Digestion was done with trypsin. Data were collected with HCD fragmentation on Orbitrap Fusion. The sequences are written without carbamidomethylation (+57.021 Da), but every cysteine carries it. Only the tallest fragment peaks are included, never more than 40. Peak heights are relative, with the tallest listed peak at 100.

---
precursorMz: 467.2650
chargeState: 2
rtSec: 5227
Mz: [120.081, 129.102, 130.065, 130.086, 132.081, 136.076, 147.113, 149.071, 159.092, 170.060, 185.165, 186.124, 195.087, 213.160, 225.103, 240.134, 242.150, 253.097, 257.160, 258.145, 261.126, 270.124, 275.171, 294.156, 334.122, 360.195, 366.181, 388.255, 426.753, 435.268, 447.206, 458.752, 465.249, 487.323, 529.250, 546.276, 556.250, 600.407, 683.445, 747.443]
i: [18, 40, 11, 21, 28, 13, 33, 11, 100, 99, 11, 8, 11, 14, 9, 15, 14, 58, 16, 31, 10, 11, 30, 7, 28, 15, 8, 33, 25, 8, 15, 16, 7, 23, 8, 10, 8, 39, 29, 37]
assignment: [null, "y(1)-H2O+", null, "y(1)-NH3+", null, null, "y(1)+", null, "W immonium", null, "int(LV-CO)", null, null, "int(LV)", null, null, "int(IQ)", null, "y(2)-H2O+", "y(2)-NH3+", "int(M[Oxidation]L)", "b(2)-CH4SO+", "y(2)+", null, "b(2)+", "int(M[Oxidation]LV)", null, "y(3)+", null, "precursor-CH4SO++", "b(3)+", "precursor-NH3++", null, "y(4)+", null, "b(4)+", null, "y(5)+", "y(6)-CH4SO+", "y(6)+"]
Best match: WM[Oxidation]LVIQK
Chance of being right: 99%
Molecular formula: C44H72N10O10S; Calculated mass: 932.5154 Da; Mass error: +0.1 ppm; Share of listed intensity explained: 63%; Backbone bonds with an ion: 6 of 6; Neutral mass: 932.515 Da